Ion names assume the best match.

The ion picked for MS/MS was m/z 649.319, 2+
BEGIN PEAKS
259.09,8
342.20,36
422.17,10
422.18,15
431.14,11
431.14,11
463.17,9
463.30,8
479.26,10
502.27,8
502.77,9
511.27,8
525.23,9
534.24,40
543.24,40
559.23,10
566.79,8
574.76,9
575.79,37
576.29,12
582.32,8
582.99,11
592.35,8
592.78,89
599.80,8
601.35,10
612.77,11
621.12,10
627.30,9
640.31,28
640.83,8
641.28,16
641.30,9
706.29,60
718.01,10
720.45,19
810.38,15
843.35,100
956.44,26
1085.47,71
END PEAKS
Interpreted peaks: 259.09 -> y2-H2O | 342.20 -> b3 | 422.18 -> y7++ | 431.14 -> DGEE internal | 463.17 -> y4 | 479.26 -> VELH internal | 502.27 -> b9-H2O++ | 502.77 -> b9-NH3++ | 511.27 -> b9++ | 534.24 -> y9-H2O++ | 543.24 -> y9++ | 566.79 -> b10-H2O++ | 575.79 -> b10++ | 592.35 -> b5 | 592.78 -> y10++ | 640.31 -> precursor-H2O++ | 706.29 -> y6 | 720.45 -> b6 | 843.35 -> y7 | 956.44 -> y8 | 1085.47 -> y9
Proposed peptide: LVELHKDGEEE
P(correct): 99%
Matched intensity: 77%; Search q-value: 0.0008; From protein: Neuroendocrine convertase 2 (Pcsk2, P21661); Protein positions: 34-44; Species: Mus musculus; Observed mass: 1296.623 Da

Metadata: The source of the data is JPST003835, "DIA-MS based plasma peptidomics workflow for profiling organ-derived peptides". In terms of species, the sample is from Mus musculus. Endogenous peptide extraction from mouse plasma (6 µL equivalent) and organs (400 µg equivalent); timsTOF HT LC-MS with DDA and DIA acquisition; some liver DDA runs compare precursor charge ranges 1-5 and 2-5. Conditions of this sample: material: pancreas; extract: endogenous peptide extract. There was no protease digestion in this experiment. Acquisition was done on timsTOF HT.